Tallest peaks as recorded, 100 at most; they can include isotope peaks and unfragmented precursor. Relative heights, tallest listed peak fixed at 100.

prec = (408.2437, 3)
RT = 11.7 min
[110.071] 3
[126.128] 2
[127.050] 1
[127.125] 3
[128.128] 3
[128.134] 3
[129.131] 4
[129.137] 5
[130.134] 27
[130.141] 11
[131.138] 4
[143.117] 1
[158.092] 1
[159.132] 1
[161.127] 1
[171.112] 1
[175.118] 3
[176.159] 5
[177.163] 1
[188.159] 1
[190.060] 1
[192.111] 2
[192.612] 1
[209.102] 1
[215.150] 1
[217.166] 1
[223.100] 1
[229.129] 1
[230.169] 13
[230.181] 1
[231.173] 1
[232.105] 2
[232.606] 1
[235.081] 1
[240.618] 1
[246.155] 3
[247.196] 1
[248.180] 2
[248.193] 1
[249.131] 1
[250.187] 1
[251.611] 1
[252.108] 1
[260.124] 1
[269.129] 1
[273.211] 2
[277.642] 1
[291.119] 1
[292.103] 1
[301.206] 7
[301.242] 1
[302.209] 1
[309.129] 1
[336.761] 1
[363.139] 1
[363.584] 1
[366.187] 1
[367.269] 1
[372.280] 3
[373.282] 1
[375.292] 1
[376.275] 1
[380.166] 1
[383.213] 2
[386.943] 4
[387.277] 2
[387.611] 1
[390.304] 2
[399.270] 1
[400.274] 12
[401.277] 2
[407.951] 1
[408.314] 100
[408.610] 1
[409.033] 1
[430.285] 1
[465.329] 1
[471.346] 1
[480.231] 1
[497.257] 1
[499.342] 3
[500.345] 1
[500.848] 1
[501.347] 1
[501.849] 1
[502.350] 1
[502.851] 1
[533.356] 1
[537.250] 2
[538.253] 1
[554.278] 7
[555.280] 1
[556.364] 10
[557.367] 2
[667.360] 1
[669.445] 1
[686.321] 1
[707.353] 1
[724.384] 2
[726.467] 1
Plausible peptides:
- [TMT6plex]-AVVGLGNHAR, probability 0.99
Mods: a TMT 6/10/11-plex tag on the N-terminus | Molecular formula: C50[13C]4H92N17[15N]O14 | Monoisotopic mass: 1221.7145 Da | Mass error: -4.3 ppm | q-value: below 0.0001 | Species: Mus musculus | Neutral mass: 1221.709 Da | Stretches of unproven order: none
Peak annotations: reporter ion at 130.134, cleaved tag at 230.169, b2 at 400.274, reporter ion at 130.141, b4 at 556.364, b1 at 301.206, y5 at 554.278, reporter ion at 129.137, reporter ion at 131.138, reporter ion at 129.131, H immonium at 110.071, b3 at 499.342, y1 at 175.118, reporter ion at 128.134, y2 at 246.155, reporter ion at 128.128, a2 at 372.280, reporter ion at 127.125, y7 at 724.384, y3++ at 192.111, b2 13C at 401.277, y3 at 383.213, reporter ion at 126.128, a1 at 273.211, y5-NH3 at 537.250, b4 13C at 557.367, int GL-CO at 143.117, y4 at 497.257, cleaved tag 13C at 231.173, y5 13C at 555.280, y5++ at 277.642, int GNH at 309.129, y5-NH3++ at 269.129, int NH at 252.108, y4-NH3++ at 240.618, y6 at 667.360, b6 at 726.467, y7-NH3 at 707.353, y3-NH3 at 366.187, a3 at 471.346, b1 13C at 302.209, y1-NH3 at 158.092, int GNHA at 380.166, b3 13C at 500.345, int HA at 209.102, int GL at 171.112, a2 13C at 373.282, y4-NH3 at 480.231, y3++ 13C at 192.612, y4++ at 249.131, y2-NH3 at 229.129, y5-NH3 13C at 538.253, b5 at 669.445

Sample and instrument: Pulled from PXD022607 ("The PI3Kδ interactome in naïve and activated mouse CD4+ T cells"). Sample species: Mus musculus. Proteolysis: trypsin. Tandem mass spectra were obtained on Q Exactive Plus by means of HCD fragmentation.